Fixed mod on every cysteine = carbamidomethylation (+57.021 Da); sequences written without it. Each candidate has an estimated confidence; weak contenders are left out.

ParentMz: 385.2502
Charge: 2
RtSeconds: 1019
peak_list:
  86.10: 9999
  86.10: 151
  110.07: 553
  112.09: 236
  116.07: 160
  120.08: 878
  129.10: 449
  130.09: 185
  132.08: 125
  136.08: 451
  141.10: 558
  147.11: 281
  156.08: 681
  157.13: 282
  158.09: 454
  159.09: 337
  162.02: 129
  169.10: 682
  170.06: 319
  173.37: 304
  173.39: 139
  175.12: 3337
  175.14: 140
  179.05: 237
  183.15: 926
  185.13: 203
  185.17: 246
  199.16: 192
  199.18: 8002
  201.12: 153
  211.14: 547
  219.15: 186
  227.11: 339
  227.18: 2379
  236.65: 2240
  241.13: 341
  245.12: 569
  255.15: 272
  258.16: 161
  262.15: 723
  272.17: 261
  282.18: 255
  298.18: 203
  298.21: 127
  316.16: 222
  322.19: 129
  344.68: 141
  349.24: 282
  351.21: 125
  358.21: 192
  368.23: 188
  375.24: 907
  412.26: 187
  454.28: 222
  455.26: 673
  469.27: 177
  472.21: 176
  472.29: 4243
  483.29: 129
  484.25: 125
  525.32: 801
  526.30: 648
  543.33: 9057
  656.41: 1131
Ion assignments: 175.12 -> y1+, 262.15 -> y2+, 375.24 -> y3+, 472.29 -> y4+, 236.65 -> y4++, 543.33 -> y5+, 272.17 -> y5++, 656.41 -> y6+, 227.18 -> b2+, 298.21 -> b3+, 158.09 -> y1-NH3+, 245.12 -> y2-NH3+, 358.21 -> y3-NH3+, 454.28 -> y4-H2O+, 455.26 -> y4-NH3+, 525.32 -> y5-H2O+, 526.30 -> y5-NH3+, 199.18 -> a2+, 141.10 -> internal AP-CO, 157.13 -> internal LA-CO, 169.10 -> internal AP, 183.15 -> internal PI-CO, 185.13 -> internal LA, 201.12 -> internal IS, 211.14 -> internal PI, 282.18 -> internal LAP, 298.18 -> internal PIS, 86.10 -> Imm-L/I, 112.09 -> Imm-R-NH3
Proposed peptide: ILAPISR (50%); LLAPLSR (50%)
The I/L forms fit the peaks equally well.
Observed mass: 768.486 Da

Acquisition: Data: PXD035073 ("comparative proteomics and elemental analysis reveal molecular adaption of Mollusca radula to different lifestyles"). Biological source: Acyrthosiphon pisum. Proteomics of mollusc radulae compared a mineralized (chiton) and a nonmineralized (octopus) radula to identify proteins linked to iron mineralization and lifestyle adaptation. This deposit holds a chiton radula run. The sample: material: radula. enzyme=trypsin. The mass spectrometer used was LTQ Orbitrap Velos, with HCD as the fragmentation method.